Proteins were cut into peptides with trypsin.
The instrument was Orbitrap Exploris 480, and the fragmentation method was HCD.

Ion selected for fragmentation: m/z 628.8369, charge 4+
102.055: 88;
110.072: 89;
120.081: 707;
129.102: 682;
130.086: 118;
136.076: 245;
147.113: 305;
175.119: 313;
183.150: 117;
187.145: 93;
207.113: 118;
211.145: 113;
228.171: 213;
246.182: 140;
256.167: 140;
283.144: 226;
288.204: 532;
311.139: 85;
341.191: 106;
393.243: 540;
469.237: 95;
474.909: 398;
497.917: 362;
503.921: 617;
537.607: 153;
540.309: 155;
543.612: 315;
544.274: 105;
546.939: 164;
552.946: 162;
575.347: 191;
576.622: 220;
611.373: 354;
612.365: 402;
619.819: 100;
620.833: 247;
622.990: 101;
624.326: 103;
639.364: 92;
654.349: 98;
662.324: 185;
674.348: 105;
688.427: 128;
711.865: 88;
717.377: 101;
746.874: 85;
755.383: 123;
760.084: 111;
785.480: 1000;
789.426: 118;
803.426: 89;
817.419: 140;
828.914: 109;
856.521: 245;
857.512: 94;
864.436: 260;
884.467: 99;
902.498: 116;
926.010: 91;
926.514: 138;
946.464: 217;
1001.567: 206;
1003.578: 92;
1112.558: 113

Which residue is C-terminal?
Lysine (K)

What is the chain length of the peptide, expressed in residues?
23 residues.

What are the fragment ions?
y_1 +K 147.113, y_2 +V 246.182, y_5 +TEV 575.347, y_6 +L 688.427, y_7 +P 785.480, y_7 2+ 393.243, y_8 +A 856.521, y_9 +F 1003.578, y_17 2+ 926.010, y_20 3+ +GNQ 717.377, y_21 3+ +K 760.084, b_6 662.324, b_12 2+ 654.349, b_13 2+ +D 711.865, b_13 3+ 474.909, b_14 2+ +S 755.383, b_14 3+ 503.921, b_15 2+ +F 828.914, b_15 3+ 552.946, b_16 2+ +A 864.436, b_16 3+ 576.622, y_1-H2O 129.102, y_1-NH3 130.086, y_2-H2O 228.171, b_14-NH3 2+ 746.874, a_2 207.113, precursor-H2O 4+ 624.326, internal PL-CO 183.150, internal PL 211.145, imm E 102.055, imm H 110.072, imm F 120.081, y_17 2+ isotope 926.514

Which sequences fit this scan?
FSKGNQPSKPVHDSFAPLTEVVK (confident, 99%)

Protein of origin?
Coenzyme F420 hydrogenase subunit gamma (fruG, Q6LXG7, Methanococcus maripaludis), residues 96 to 118.